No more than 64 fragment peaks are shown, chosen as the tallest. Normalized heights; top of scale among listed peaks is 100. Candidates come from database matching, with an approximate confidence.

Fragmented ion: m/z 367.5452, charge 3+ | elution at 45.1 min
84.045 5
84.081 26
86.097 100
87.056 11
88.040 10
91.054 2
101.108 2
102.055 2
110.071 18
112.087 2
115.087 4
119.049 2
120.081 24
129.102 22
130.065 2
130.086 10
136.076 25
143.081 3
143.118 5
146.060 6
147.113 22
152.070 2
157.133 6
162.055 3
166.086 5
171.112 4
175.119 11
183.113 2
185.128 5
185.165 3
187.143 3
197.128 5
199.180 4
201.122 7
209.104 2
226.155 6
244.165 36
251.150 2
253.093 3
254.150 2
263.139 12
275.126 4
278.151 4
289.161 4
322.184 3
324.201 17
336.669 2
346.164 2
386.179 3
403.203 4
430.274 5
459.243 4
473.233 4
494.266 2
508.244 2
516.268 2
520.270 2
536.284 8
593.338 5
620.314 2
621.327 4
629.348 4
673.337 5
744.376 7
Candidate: IAHHLGLDPK 99%
Molecular formula: C50H81N15O13
Calculated mass: 1099.6138 Da
Precursor mass error: -0.1 ppm
Explained intensity: 56%
Taxon: Saccharomyces cerevisiae
Assignments:
- 147.113: y1
- 244.165: y2
- 494.266: y9²⁺
- 185.128: b2
- 322.184: b3
- 459.243: b4
- 629.348: b6
- 129.102: y1-H2O
- 130.086: y1-NH3
- 226.155: y2-H2O
- 157.133: a2
- 143.118: internal-LG-CO
- 171.112: internal-LG
- 251.150: internal-HL
- 275.126: internal-HH
- 84.081: immonium K-NH3
- 86.097: immonium L/I
- 88.040: immonium D
- 101.108: immonium K
- 110.071: immonium H

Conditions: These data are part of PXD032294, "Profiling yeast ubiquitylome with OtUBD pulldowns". Source organism: Saccharomyces cerevisiae. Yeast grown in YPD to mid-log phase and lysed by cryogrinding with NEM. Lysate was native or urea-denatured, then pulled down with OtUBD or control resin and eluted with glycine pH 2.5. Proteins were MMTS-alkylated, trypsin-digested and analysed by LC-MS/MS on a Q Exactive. Recorded for this sample: material: whole cell lysate, affinity pulldown eluate; medium: YPD; time: mid-exponential phase. Protease for the digest: trypsin. Note that the instrument was Q Exactive.